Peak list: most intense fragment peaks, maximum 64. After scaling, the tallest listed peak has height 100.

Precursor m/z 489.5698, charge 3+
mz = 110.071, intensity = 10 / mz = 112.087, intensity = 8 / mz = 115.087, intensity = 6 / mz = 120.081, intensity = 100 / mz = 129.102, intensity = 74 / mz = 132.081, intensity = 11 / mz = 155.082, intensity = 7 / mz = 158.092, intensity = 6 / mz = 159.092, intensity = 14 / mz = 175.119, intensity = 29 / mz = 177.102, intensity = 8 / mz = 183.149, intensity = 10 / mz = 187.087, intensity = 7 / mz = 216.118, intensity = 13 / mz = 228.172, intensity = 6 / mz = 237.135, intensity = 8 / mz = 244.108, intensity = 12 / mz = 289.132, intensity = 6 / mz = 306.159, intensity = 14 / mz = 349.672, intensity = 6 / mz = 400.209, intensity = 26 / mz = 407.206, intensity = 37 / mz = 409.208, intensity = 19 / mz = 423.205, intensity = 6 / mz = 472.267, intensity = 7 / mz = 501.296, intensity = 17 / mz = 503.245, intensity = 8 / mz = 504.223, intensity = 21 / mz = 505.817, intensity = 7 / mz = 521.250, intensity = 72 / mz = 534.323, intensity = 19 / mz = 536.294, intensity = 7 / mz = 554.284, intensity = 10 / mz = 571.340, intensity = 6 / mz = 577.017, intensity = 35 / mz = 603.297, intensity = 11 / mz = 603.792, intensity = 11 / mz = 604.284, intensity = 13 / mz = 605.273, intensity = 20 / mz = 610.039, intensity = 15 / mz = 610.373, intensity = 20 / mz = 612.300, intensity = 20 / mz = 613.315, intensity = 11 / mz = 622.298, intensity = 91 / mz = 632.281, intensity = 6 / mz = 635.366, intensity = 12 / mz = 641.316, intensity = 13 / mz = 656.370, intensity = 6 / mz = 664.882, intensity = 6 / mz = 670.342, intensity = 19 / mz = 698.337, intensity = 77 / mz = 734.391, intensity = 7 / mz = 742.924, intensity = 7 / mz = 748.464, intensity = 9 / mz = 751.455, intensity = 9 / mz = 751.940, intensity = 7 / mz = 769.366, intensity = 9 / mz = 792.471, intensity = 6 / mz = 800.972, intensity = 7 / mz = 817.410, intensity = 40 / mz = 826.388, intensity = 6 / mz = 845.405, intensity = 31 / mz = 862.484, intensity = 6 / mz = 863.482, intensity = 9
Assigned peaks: 112.087 immonium R-NH3; 120.081 immonium F; 155.082 internal-PG; 158.092 y1-NH3; 159.092 immonium W; 175.119 y1; 244.108 b2; 289.132 y2-NH3; 306.159 y2; 349.672 b7++; 400.209 b3; 407.206 y3; 423.205 b8++; 503.245 y4-H2O; 504.223 y4-NH3; 521.250 y4; 554.284 b5; 603.297 y11-H2O++; 603.792 y11-NH3++; 604.284 y5-H2O; 605.273 y5-NH3; 612.300 y11++; 622.298 y5; 641.316 b6; 670.342 a7; 698.337 b7; 769.366 y6; 817.410 a8; 826.388 y7; 845.405 b8
Suggested sequence: GWRPGSGFTNTMR
Confidence in the match: secure
Modified residues: none; Elemental formula: C63H95N21O18S; Monoisotopic mass: 1465.6885 Da; Precursor mass error: -0.6 ppm; Share of listed intensity explained: 64%; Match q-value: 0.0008; Source protein: Pyruvate kinase PKM (PKM, P14618); Organism: Homo sapiens; Residues the ladder does not order: G1-W2, P4-G5

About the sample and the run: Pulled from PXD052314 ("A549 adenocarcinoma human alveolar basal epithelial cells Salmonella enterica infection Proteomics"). The study's record names Escherichia coli and Homo sapiens. Sample conditions: strain: A549; material: cells. No enzymatic digestion preceded the measurement of these peptides. The instrument in this experiment was Orbitrap Exploris 480; ions were fragmented by HCD.